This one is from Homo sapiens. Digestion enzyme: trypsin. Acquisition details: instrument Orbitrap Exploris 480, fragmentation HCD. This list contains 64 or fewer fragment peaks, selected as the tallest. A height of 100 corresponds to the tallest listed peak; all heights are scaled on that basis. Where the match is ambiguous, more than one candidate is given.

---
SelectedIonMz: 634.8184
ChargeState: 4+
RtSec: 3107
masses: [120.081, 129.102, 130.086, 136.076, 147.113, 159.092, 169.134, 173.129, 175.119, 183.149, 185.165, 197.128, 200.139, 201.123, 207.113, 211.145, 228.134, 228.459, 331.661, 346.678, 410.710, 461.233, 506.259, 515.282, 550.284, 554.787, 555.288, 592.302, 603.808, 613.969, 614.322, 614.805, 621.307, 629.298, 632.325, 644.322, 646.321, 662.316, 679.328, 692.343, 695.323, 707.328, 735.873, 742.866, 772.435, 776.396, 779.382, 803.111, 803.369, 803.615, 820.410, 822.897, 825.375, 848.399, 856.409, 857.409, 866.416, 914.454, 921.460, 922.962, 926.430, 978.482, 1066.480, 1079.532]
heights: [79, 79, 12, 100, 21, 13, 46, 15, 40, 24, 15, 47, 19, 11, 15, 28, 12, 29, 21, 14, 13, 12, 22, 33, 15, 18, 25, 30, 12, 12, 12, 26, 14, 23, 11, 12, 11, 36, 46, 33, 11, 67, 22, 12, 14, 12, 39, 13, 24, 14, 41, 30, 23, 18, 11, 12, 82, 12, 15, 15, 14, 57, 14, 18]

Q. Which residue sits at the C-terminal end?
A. Arginine, R.

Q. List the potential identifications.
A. LHNQQALSSSIEEGLRMQAMHR, very strong, 98%

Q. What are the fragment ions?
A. 175.119 y1; 346.678 b6^2; 550.284 y9^2; 614.805 y10^2; 621.307 b5; 632.325 b17^3; 646.321 b12-NH3^2; 679.328 y11^2; 692.343 b6; 735.873 y12^2; 779.382 y13^2; 822.897 y14^2; 857.409 y15-H2O^2; 866.416 y15^2; 914.454 y16-NH3^2; 922.962 y16^2
Likely co-fragmented peptide: KGTDIM[Oxidation]YTGTLDCWRK (3+), giving 147.113 y1; 515.282 b5; 592.302 y4; 662.316 b6; 707.328 y5; 820.410 y6; 825.375 b7; 921.460 y7; 926.430 b8; 978.482 y8; 1079.532 y9